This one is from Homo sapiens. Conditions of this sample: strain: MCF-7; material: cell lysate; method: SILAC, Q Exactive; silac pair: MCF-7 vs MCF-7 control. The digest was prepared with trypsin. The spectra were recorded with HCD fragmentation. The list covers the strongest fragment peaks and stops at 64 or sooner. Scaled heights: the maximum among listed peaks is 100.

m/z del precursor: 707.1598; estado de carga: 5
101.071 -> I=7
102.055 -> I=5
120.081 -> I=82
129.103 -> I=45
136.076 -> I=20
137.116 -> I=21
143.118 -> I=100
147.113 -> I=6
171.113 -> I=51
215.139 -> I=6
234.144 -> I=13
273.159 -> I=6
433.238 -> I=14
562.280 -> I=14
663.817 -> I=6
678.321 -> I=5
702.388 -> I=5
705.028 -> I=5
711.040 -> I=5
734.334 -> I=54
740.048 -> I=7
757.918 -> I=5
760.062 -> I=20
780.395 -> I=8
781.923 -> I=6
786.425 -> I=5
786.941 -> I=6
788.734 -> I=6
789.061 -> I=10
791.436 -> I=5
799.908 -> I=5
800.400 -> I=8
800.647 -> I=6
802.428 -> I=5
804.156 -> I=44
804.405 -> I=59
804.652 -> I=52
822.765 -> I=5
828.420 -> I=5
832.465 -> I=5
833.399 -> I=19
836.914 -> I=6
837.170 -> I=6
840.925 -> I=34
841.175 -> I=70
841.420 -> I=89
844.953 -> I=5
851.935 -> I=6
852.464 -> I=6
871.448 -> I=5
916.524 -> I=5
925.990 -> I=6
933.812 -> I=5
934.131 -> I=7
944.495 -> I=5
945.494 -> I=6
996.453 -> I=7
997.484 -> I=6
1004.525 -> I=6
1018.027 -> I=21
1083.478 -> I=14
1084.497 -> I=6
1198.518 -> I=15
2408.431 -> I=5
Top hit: AVFPSIVGRPRHQGVMVGMGQKDSYVGDEAQSK with an M+1 precursor
How sure: 90%
Molecular formula: C152H244N46O47S2 | Bonds covered: 12 of 32 | Precursor neutral mass: 3530.763 Da (M+1 peak) | Order not fixed by the main ion series: A1-V2, F3-V17, G18-Q21, G27-D28, A30-Q31
Interpreted peaks:
m/z 101.071: imm. Q
m/z 102.055: imm. E
m/z 120.081: imm. F
m/z 129.103: y1-H2O
m/z 136.076: imm. Y
m/z 143.118: a2
m/z 147.113: y1
m/z 171.113: b2
m/z 234.144: y2
m/z 433.238: y4
m/z 562.280: y5
m/z 663.817: y12^2+
m/z 734.334: y7
m/z 833.399: y8
m/z 916.524: b17^2+
m/z 996.453: y9
m/z 1083.478: y10
m/z 1198.518: y11